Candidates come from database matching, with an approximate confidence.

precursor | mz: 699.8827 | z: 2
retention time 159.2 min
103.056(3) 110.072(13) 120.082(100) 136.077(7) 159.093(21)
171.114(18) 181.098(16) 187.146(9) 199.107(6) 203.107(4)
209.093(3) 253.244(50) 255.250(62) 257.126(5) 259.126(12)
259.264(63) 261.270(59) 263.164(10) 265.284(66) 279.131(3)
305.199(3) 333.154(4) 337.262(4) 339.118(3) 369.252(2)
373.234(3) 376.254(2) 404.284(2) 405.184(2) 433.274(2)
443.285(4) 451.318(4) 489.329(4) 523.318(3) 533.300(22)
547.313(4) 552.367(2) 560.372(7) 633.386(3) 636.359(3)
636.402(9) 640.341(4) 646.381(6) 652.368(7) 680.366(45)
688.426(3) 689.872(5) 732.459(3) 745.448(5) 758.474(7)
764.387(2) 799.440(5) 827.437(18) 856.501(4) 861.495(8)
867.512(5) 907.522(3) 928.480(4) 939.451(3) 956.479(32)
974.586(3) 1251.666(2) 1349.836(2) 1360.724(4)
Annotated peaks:
imm(F) 120.08
b4 680.37
b6 956.48
b3 533.30
b5 827.44
a5 799.44
y4 443.29
a6 928.48
b6-17 939.45
Match: [TMTpro]-GGNFFEPTLL (prob. 45%)

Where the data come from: Species: Cricetulus griseus. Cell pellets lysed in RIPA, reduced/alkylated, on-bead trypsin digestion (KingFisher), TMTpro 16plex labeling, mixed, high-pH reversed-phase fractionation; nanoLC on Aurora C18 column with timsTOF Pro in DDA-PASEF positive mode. Sample details: run type: fraction series; strain: CHO-K1 GS; material: cells; extract: tryptic peptides, high pH reversed-phase fraction; fraction: fraction 3. The sample was digested using trypsin. Spectra were acquired on timsTOF Pro.